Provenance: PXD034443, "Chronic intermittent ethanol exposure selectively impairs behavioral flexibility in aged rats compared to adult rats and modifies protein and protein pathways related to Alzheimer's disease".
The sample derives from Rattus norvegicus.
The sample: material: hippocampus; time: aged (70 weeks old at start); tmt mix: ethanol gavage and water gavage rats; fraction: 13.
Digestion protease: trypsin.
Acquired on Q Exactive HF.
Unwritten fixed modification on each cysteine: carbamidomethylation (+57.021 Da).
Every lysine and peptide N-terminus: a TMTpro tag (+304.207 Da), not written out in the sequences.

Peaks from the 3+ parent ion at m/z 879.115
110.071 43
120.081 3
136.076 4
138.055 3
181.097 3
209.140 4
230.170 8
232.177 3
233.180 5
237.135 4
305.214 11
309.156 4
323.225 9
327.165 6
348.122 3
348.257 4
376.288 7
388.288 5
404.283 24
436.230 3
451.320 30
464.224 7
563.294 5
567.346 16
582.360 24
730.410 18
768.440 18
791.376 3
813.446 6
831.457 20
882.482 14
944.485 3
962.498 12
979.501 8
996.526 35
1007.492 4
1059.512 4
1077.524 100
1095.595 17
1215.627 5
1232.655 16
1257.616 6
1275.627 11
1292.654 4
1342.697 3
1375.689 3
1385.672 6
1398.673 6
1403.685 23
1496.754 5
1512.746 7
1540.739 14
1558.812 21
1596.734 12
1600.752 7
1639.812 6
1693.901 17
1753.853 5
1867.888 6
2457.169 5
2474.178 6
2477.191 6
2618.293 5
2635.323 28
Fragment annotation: 451.320 [y1 +K], 582.360 [y2 +M], 768.440 [y3 +W], 882.482 [y4 +N], 996.526 [y5 +N], 1095.595 [y6 +V], 1232.655 [y7 +H], 1558.812 [y10 +PTQ], 404.283 [b1 +V], 567.346 [b2 +Y], 730.410 [b3 +Y], 831.457 [b4 +T], 962.498 [b5 +M], 1077.524 [b6 +D], 1275.627 [b8 +PT], 1403.685 [b9 +Q], 1540.739 [b10 +H], 1639.812 [b11 +V], 1753.853 [b12 +N], 1867.888 [b13 +N], 979.501 [y5-17], 1215.627 [y7-17], 813.446 [b4-18], 944.485 [b5-18], 1059.512 [b6-18], 1257.616 [b8-18], 1385.672 [b9-18], 376.288 [a1], 1375.689 [a9], 1512.746 [a10], 2635.323 [prec], 209.140 [internal-HV-28], 237.135 [internal-HV], 309.156 [internal-PTQ-18], 327.165 [internal-PTQ], 348.122 [internal-TMD], 464.224 [internal-PTQH], 563.294 [internal-PTQHV], 110.071 [imm. H], 136.076 [imm. Y], 305.214 [whole tag]
Sequence: VYYTMDPTQHVNNWMK [confident]
Theoretical neutral mass: 2634.3220 Da; Explained intensity: 82%; Backbone bonds with an ion: 14 of 15; Protein: protein-tyrosine-phosphatase (Ptprd, A0ABK0LD14); Protein positions: 456-471; Residues the ladder does not order: P7-T8